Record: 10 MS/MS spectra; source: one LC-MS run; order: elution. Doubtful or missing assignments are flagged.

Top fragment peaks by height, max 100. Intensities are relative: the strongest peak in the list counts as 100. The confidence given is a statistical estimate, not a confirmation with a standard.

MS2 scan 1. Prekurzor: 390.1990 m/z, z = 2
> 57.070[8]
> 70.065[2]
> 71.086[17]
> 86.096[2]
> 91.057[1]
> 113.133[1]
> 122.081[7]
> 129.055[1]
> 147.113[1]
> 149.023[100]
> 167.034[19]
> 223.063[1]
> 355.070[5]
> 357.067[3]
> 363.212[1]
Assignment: PGQHGQR
ID confidence: 35%
Not ruled out: none of these (prob. 65%)
What each peak is: imm P (70.065)

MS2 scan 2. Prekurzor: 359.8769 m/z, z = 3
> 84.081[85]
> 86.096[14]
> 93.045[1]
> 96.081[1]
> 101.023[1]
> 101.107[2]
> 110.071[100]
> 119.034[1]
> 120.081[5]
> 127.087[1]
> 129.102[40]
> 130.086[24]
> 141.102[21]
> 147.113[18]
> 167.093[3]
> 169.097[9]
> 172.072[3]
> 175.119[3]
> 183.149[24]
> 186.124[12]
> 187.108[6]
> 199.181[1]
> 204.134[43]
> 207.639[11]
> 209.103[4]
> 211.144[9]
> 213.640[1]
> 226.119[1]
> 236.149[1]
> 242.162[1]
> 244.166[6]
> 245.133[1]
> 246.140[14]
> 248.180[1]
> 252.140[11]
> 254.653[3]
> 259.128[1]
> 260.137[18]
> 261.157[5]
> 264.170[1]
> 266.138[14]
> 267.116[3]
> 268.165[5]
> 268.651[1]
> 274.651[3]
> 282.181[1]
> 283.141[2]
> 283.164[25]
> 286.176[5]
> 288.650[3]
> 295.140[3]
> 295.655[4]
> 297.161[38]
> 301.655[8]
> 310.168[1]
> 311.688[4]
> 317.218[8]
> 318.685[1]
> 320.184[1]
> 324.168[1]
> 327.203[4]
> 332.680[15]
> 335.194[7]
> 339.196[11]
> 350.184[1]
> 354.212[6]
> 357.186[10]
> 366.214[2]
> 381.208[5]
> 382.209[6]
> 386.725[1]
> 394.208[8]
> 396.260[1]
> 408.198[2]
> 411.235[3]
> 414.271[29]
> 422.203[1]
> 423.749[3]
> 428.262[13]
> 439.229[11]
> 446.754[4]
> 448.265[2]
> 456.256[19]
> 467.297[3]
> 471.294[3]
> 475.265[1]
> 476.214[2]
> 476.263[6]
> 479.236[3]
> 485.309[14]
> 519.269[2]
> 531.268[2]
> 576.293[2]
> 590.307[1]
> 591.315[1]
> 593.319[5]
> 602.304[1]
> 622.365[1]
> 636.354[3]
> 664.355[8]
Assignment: [Carbamidomethyl]-KGNVHAPIGK
ID confidence: 40%
Not ruled out: K[Carbamidomethyl]GNVHAPIGK (prob. 25%); none of these (prob. 35%)
Too few site-determining ions to place the modification firmly.
What each peak is (top candidate): imm K-NH3 (84.081); imm L/I (86.096); imm K (101.107); imm H (110.071); y1-H2O (129.102); y1-NH3 (130.086); internal AP-CO (141.102); y1 (147.113); internal AP (169.097); internal GN (172.072); internal PI-CO (183.149); b1 (186.124); y2-NH3 (187.108); y2 (204.134); y4++ (207.639); internal HA (209.103); internal PI (211.144); b2-NH3 (226.119); internal PIG (268.165); internal API (282.181); b5-NH3++ (288.650); b5++ (297.161); y6++ (311.688); y3 (317.218); b6-NH3++ (324.168); b6++ (332.680); b3 (357.186); b7++ (381.208); y4-H2O (396.260); internal GNVH (408.198); y4 (414.271); a4 (428.262); b4-NH3 (439.229); y9++ (446.754); b4 (456.256); y5 (485.309); b5-NH3 (576.293); b5 (593.319); y6 (622.365); a6 (636.354); b6 (664.355)

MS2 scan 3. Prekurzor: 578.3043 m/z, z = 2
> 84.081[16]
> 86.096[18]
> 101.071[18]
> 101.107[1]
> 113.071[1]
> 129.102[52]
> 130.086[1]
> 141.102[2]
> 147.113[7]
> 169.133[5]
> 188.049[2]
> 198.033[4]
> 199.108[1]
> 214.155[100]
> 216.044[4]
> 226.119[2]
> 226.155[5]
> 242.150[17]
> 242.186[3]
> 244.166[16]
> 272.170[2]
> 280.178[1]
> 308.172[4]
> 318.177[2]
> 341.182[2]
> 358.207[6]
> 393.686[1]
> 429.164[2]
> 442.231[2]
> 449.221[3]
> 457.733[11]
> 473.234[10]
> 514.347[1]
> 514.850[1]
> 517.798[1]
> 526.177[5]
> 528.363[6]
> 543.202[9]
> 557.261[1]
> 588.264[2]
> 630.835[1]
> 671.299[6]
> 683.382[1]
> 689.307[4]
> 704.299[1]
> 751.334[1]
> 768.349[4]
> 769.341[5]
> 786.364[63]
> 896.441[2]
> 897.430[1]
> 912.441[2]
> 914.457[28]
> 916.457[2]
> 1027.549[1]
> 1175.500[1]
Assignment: [Carbamidomethyl]-AIKPTDDNPK
ID confidence: 85%
Not ruled out: none of these (prob. 15%)
What each peak is: imm K-NH3 (84.081); imm L/I (86.096); a1 (101.071); imm K (101.107); y1-H2O (129.102); y1-NH3 (130.086); y1 (147.113); internal PT (199.108); a2 (214.155); y2-H2O (226.155); b2 (242.150); internal IK (242.186); y2 (244.166); y3-NH3 (341.182); y3 (358.207); y7++ (393.686); internal PTDD (429.164); internal KPTD (442.231); y8-NH3++ (449.221); y8++ (457.733); y4 (473.234); internal PTDDN (543.202); y5 (588.264); y6-H2O (671.299); b6 (683.382); y6 (689.307); y7-H2O (768.349); y7-NH3 (769.341); y7 (786.364); y8-H2O (896.441); y8-NH3 (897.430); b8 (912.441); y8 (914.457); y9 (1027.549)

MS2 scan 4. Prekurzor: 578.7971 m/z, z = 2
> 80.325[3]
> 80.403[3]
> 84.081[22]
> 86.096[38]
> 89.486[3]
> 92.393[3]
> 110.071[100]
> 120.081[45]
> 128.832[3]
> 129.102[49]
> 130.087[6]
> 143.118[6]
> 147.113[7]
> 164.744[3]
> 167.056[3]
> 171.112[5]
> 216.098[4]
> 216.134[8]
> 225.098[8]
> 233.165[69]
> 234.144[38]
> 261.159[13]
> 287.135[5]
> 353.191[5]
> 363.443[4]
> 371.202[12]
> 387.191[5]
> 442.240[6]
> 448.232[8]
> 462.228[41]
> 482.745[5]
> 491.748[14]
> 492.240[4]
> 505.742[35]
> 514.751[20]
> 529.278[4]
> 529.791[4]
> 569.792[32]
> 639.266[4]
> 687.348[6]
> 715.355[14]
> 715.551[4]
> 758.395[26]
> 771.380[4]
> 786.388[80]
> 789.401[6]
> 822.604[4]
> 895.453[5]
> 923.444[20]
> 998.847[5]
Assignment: RVE[Carbamidomethyl]SWAHSK
ID confidence: 35%
Not ruled out: [Carbamidomethyl]-RVESWAHSK (prob. 30%); none of these (prob. 35%)
Too few site-determining ions to place the modification firmly.
What each peak is (top candidate): imm K-NH3 (84.081); imm H (110.071); y1-H2O (129.102); y1-NH3 (130.087); y1 (147.113); y2-H2O (216.134); internal HS (225.098); y2 (234.144); y3-H2O (353.191); y3 (371.202); b3 (442.240); b7++ (462.228); y8-H2O++ (491.748); y8-NH3++ (492.240); b8++ (505.742); b4 (529.278); precursor-H2O++ (569.792); b5 (715.355); a6 (758.395); b6 (786.388); a7 (895.453); b7 (923.444)

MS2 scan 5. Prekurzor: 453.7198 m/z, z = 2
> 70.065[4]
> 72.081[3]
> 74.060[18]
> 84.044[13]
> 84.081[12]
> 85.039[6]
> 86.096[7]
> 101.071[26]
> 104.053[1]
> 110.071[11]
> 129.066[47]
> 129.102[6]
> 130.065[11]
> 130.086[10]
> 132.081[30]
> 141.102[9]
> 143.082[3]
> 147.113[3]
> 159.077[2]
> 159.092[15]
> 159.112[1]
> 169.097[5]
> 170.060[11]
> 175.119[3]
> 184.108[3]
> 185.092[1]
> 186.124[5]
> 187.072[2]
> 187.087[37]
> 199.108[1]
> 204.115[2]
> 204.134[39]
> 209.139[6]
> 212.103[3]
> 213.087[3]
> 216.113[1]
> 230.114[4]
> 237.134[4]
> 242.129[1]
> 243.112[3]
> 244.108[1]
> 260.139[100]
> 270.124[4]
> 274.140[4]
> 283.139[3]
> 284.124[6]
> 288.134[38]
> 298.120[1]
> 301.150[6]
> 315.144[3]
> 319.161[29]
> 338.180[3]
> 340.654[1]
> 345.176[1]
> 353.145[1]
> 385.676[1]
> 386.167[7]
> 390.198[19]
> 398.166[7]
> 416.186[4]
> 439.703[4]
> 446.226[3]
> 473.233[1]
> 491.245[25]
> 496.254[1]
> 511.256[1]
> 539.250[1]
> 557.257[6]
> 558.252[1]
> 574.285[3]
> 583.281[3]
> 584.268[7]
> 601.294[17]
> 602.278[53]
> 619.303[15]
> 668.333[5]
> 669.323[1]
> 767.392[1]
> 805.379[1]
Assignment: TWQTAD[Carbamidomethyl]K
ID confidence: 65%
Not ruled out: TWQTADK[Carbamidomethyl] (prob. 5%); none of these (prob. 30%)
Too few site-determining ions to place the modification firmly.
What each peak is (top candidate): a1 (74.060); imm Q-NH3 (84.044); imm K-NH3 (84.081); imm Q (101.071); y1-H2O (129.102); y1-NH3 (130.086); y1 (147.113); imm W (159.092); internal QT-H2O (212.103); internal QT (230.114); a2 (260.139); b2-H2O (270.124); b2 (288.134); y2-H2O (301.150); internal WQ (315.144); y2 (319.161); y3 (390.198); y4-H2O (473.233); y4 (491.245); y5-H2O (601.294); y5-NH3 (602.278); y5 (619.303); y6 (805.379)

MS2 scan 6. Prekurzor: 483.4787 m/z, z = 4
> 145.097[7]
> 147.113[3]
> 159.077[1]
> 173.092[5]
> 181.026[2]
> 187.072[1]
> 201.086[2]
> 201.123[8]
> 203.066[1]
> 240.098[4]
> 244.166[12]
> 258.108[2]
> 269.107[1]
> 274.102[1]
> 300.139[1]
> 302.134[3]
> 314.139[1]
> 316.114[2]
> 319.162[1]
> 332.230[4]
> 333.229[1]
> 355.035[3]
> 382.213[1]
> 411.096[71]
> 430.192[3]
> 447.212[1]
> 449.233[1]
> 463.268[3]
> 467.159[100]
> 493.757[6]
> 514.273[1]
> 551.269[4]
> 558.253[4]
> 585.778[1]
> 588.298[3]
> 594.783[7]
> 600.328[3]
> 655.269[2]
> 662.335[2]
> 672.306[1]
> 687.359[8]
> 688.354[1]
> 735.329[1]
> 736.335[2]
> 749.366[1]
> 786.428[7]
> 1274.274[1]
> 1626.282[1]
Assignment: TAEQQNASDAEVSHMK[Carbamidomethyl]K
ID confidence: 70%
Not ruled out: none of these (prob. 30%)
What each peak is: a2 (145.097); y1 (147.113); b2 (173.092); internal ASD (274.102); b3 (302.134); internal DAE (316.114); y2 (332.230); b4 (430.192); y7-H2O++ (449.233); y3 (463.268); y8++ (493.757); y9++ (551.269); b5 (558.253); y10-H2O++ (585.778); y10++ (594.783); y4 (600.328); b6-NH3 (655.269); y5 (687.359); y6 (786.428)

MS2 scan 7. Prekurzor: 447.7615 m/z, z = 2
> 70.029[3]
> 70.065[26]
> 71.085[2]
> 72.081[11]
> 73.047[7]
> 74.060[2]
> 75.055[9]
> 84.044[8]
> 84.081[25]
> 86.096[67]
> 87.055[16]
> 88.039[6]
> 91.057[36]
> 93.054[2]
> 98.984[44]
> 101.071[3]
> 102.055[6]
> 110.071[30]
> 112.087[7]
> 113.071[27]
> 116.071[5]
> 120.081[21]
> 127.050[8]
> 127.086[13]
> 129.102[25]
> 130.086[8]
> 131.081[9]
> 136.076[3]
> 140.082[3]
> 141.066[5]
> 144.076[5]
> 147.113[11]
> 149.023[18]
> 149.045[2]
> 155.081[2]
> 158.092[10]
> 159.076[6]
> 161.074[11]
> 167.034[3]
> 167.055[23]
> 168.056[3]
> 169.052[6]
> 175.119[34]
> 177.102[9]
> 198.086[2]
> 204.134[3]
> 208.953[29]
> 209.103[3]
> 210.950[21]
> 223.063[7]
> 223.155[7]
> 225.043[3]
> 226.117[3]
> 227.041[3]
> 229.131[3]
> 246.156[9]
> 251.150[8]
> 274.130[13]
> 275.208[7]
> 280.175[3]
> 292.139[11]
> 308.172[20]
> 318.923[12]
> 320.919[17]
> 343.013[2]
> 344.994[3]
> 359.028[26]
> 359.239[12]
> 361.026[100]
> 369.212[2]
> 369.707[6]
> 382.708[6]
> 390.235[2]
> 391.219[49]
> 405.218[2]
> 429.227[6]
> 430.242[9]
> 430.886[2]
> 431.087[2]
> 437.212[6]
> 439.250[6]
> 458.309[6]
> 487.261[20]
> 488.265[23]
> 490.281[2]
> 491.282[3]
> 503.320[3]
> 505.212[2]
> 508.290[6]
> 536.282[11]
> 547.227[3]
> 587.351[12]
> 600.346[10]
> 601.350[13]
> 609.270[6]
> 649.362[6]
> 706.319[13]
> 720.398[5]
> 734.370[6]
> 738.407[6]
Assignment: LH[Carbamidomethyl]EVLAR
ID confidence: 35%
Not ruled out: none of these (prob. 65%)
What each peak is: imm V (72.081); imm E-H2O (84.044); imm L/I (86.096); imm E (102.055); imm H (110.071); imm R-NH3 (112.087); y1-NH3 (158.092); y1 (175.119); y2-NH3 (229.131); y2 (246.156); a2 (280.175); b2 (308.172); y3 (359.239); y6-NH3++ (382.708); y6++ (391.219); b3 (437.212); precursor-NH3++ (439.250); y4 (458.309); a4 (508.290); b4 (536.282); y5 (587.351); b5 (649.362); b6 (720.398)

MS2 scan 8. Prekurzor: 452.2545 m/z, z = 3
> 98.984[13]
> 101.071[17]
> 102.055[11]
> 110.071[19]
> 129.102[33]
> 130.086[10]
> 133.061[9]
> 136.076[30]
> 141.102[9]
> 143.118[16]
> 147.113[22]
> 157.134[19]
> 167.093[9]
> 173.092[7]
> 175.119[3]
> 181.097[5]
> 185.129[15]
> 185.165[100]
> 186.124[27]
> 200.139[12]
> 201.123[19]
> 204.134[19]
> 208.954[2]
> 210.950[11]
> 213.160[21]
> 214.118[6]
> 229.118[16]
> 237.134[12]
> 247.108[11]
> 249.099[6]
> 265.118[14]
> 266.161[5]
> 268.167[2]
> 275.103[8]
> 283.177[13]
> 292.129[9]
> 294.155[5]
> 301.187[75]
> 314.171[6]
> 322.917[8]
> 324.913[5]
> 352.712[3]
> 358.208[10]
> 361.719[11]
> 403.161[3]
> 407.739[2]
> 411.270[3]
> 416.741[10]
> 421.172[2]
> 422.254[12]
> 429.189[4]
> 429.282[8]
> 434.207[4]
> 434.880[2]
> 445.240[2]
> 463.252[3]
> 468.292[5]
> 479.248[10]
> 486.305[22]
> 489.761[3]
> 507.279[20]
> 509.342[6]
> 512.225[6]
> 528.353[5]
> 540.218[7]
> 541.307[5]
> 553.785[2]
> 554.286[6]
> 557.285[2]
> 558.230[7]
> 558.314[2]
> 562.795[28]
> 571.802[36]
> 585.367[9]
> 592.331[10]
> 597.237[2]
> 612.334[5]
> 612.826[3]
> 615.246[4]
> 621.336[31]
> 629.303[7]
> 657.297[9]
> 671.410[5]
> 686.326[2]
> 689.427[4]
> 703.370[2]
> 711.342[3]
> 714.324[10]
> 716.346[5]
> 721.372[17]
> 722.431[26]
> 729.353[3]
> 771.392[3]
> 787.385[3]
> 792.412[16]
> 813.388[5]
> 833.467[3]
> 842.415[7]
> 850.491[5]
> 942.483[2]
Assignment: IVEYQH[Carbamidomethyl]VKPGK
ID confidence: 55%
Not ruled out: IVEYQHVK[Carbamidomethyl]PGK (prob. 15%); none of these (prob. 30%)
Too few site-determining ions to place the modification firmly.
What each peak is (top candidate): imm Q (101.071); imm E (102.055); imm H (110.071); y1-H2O (129.102); y1-NH3 (130.086); imm Y (136.076); y1 (147.113); a2 (185.165); y2-H2O (186.124); internal VE-CO (201.123); y2 (204.134); b2 (213.160); internal VE (229.118); internal H[Carbamidomethyl]V-CO (266.161); y3-H2O (283.177); internal YQ (292.129); internal H[Carbamidomethyl]V (294.155); y3 (301.187); y6++ (361.719); internal EYQ-H2O (403.161); y4-H2O (411.270); internal EYQ (421.172); internal H[Carbamidomethyl]VK (422.254); y4 (429.282); y8++ (507.279); y5 (528.353); y9-H2O++ (562.795); y9++ (571.802); y10-H2O++ (612.334); y10-NH3++ (612.826); y10++ (621.336); y6 (722.431); y7-NH3 (833.467); y7 (850.491)

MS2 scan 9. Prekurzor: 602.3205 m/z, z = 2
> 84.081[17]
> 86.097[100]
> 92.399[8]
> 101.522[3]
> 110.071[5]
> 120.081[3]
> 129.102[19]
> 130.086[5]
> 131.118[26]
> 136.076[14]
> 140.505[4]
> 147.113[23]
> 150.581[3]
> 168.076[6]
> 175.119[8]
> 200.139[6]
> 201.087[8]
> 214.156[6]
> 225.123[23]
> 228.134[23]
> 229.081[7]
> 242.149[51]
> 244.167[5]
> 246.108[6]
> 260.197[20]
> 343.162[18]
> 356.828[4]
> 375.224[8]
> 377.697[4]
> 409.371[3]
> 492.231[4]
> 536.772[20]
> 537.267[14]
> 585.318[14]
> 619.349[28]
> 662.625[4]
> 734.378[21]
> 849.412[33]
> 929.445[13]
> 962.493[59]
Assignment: IQLDDGTTK[Carbamidomethyl]R
ID confidence: 70%
Not ruled out: none of these (prob. 30%)
What each peak is: imm L/I (86.097); y1 (175.119); a2 (214.156); b2-NH3 (225.123); b2 (242.149); y9-H2O++ (536.772); y9-NH3++ (537.267); y5 (619.349); y6 (734.378); y7 (849.412); y8 (962.493)

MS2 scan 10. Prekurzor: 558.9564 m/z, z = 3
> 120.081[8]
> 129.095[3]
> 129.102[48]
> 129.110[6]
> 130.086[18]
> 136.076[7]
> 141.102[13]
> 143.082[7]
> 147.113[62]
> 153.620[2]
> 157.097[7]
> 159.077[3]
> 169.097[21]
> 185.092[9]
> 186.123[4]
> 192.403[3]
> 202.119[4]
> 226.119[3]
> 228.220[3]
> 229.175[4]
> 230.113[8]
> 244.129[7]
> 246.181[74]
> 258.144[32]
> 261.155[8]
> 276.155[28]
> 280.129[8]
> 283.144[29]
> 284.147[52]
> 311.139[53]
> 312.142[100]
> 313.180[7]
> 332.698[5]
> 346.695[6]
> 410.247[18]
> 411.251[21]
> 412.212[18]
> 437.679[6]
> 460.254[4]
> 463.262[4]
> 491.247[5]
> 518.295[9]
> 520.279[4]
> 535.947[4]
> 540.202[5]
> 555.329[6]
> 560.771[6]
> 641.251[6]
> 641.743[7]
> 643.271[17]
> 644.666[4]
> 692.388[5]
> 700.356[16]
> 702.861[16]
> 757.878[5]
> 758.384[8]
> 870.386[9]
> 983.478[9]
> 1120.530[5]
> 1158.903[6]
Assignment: AAQK[Carbamidomethyl]VHLNLHDDEK
ID confidence: 70%
Not ruled out: none of these (prob. 30%)
What each peak is: y1-H2O (129.102); y1-NH3 (130.086); b2 (143.082); y1 (147.113); y2-H2O (258.144); y2 (276.155); b6++ (346.695); b8++ (460.254); b5 (555.329); y9++ (560.771); y5 (643.271); b6 (692.388); b12++ (700.356); y11++ (702.861); y12-H2O++ (757.878); y12-NH3++ (758.384); y7 (870.386); y8 (983.478); y9 (1120.530)

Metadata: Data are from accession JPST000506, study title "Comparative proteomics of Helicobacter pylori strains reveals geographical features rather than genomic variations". The sample: organism: Helicobacter pylori. Digestion of the proteins employed trypsin.